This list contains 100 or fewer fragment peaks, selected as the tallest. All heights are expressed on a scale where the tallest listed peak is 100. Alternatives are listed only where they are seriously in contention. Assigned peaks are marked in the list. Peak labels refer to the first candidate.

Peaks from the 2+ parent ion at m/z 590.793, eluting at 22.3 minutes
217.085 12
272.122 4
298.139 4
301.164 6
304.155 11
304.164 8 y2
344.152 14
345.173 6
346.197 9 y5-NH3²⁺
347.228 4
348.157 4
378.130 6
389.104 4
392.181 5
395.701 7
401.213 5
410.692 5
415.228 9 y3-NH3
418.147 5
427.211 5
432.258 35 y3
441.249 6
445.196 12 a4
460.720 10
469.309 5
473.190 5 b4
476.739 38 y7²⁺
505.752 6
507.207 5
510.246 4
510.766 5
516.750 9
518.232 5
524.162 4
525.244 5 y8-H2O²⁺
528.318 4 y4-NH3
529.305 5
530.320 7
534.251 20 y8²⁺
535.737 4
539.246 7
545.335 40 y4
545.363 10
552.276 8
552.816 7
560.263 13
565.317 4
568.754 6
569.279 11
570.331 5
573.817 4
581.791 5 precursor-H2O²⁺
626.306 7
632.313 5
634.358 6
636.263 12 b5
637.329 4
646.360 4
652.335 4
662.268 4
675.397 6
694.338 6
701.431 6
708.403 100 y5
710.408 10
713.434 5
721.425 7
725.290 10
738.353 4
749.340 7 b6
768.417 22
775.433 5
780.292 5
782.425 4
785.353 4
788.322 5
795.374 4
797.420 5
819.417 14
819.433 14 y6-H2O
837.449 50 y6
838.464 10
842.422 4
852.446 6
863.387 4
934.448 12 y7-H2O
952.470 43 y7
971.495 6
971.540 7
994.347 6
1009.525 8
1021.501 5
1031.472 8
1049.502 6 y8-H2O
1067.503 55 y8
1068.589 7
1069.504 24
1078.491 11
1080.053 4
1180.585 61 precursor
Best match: LDDEYLKER, 0.99
Mods: none | Molecular formula: C51H81N13O19 | Explained intensity: 51% | Backbone bonds with an ion: 7 of 8 | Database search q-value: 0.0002 | Species: Escherichia coli | Order taken from the database: E8-R9

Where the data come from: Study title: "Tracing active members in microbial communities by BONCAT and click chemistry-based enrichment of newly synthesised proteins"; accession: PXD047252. The study's record names Saccharomyces cerevisiae and Escherichia coli str. K-12 substr. W3110. Protease used: trypsin. The spectra were recorded on Bruker Daltonics timsTOF series.